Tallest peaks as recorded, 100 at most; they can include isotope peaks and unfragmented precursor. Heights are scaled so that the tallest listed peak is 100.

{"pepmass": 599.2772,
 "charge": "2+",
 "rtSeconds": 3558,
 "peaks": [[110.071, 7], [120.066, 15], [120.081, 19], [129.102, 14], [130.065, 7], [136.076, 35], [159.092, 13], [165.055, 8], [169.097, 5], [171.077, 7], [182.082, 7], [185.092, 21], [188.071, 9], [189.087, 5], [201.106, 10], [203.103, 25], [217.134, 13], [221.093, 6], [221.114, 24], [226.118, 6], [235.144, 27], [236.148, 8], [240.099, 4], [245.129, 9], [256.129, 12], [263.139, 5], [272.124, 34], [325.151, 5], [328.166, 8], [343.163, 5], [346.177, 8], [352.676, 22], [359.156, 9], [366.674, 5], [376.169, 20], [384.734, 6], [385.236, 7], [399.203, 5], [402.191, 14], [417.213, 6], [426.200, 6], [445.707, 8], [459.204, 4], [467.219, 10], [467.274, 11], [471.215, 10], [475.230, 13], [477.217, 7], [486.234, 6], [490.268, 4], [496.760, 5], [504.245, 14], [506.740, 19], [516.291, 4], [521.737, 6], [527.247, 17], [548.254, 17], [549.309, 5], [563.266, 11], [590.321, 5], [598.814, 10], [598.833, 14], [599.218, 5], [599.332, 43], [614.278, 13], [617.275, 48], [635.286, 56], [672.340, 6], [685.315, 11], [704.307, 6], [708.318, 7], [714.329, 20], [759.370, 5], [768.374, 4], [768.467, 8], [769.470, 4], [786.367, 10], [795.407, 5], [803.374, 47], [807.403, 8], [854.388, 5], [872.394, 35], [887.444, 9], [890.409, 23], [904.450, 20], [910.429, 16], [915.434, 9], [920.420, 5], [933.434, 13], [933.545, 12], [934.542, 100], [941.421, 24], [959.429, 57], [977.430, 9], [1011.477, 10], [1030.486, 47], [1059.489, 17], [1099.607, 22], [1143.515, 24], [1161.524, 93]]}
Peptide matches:
#1 MPFTASPASSTT - 0.85
#2 PMFTASPASSTT - 0.15
Modified residues: none | Monoisotopic mass: 1196.5383 Da | Bonds covered: 8 of 11 | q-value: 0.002 | Protein match: PDZ and LIM domain protein 1 (PDLIM1, O00151) | Location: 125-136
Assignments (top candidate):
120.066: y1
221.114: y2
563.266: y6
376.169: b3
477.217: b4
548.254: b5
635.286: b6
803.374: b8
890.409: b9
203.103: y2-H2O
459.204: b4-H2O
617.275: b6-H2O
714.329: b7-H2O
872.394: b9-H2O
959.429: b10-H2O
201.106: a2
256.129: int(ASP)
328.166: int(PFT-H2O)
343.163: int(SPAS)
346.177: int(PFT)
417.213: int(PFTA)
504.245: int(PFTAS)
120.081: imm F

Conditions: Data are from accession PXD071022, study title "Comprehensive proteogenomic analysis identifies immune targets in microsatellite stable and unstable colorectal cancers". In terms of species, the sample is from Homo sapiens. The sample: material: primary tumor tissue (colon); clinical group: colorectal adenocarcinoma; extract: HLA class I peptides (W6/32 immunoprecipitation). Keep in mind that nobody digested this sample with a protease before measuring it. The instrument was Orbitrap Ascend.